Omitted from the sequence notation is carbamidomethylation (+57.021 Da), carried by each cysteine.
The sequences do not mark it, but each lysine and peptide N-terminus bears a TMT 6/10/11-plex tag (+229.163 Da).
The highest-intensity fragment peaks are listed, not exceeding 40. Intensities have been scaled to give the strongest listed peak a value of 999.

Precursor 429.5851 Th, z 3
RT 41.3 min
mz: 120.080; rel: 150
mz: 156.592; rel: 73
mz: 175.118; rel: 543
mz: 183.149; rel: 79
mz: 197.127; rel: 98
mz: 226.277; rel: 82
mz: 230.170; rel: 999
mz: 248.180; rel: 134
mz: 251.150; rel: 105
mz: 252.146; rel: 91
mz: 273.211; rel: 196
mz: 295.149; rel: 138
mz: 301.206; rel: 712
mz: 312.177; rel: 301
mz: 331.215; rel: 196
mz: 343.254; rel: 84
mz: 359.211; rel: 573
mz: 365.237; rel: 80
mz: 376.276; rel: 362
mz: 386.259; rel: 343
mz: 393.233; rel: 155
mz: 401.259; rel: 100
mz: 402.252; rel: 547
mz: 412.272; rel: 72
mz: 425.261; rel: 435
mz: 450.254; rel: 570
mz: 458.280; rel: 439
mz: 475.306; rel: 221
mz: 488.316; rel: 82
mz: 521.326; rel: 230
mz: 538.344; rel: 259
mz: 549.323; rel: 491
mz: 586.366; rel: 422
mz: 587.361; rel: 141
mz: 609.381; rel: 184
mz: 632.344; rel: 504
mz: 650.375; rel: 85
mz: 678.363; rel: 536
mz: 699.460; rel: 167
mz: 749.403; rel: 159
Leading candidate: YGVEALLHR (prob. 99%)
Chemical formula: C56[13C]4H96N15[15N]O15
Theoretical neutral mass: 1285.7346 Da
Mass error: -0.8 ppm
Intensity explained: 46%
Cleavages seen: 8 of 8
Protein match: KAT8 regulatory NSL complex subunit 2 (KANSL2, Q9H9L4)
Observed mass: 1285.733 Da
Order not shown by the fragments: none
Interpreted peaks:
mz: 120.080; rel: 150; ann: unknown
mz: 156.592; rel: 73; ann: y2++
mz: 175.118; rel: 543; ann: y1
mz: 183.149; rel: 79; ann: unknown
mz: 197.127; rel: 98; ann: unknown
mz: 226.277; rel: 82; ann: unknown
mz: 230.170; rel: 999; ann: intact tag
mz: 248.180; rel: 134; ann: unknown
mz: 251.150; rel: 105; ann: unknown
mz: 252.146; rel: 91; ann: unknown
mz: 273.211; rel: 196; ann: unknown
mz: 295.149; rel: 138; ann: y2-NH3
mz: 301.206; rel: 712; ann: unknown
mz: 312.177; rel: 301; ann: y2
mz: 331.215; rel: 196; ann: unknown
mz: 343.254; rel: 84; ann: unknown
mz: 359.211; rel: 573; ann: unknown
mz: 365.237; rel: 80; ann: a1
mz: 376.276; rel: 362; ann: unknown
mz: 386.259; rel: 343; ann: unknown
mz: 393.233; rel: 155; ann: b1
mz: 401.259; rel: 100; ann: unknown
mz: 402.252; rel: 547; ann: unknown
mz: 412.272; rel: 72; ann: unknown
mz: 425.261; rel: 435; ann: y3
mz: 450.254; rel: 570; ann: b2
mz: 458.280; rel: 439; ann: unknown
mz: 475.306; rel: 221; ann: unknown
mz: 488.316; rel: 82; ann: unknown
mz: 521.326; rel: 230; ann: a3
mz: 538.344; rel: 259; ann: y4
mz: 549.323; rel: 491; ann: b3
mz: 586.366; rel: 422; ann: unknown
mz: 587.361; rel: 141; ann: unknown
mz: 609.381; rel: 184; ann: y5
mz: 632.344; rel: 504; ann: unknown
mz: 650.375; rel: 85; ann: unknown
mz: 678.363; rel: 536; ann: b4
mz: 699.460; rel: 167; ann: unknown
mz: 749.403; rel: 159; ann: b5

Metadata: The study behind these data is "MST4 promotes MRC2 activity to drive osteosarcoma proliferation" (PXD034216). The sample material stems from Homo sapiens. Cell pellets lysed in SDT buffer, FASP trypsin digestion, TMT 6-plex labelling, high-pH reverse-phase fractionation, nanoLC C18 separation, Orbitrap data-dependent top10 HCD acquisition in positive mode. Sample conditions: strain: SaOS-2; material: osteosarcoma cells; tmt mix: MST4 overexpression and empty vector control, three replicates each. Digestion: trypsin. The spectra come from Orbitrap Fusion, and fragmentation was by HCD.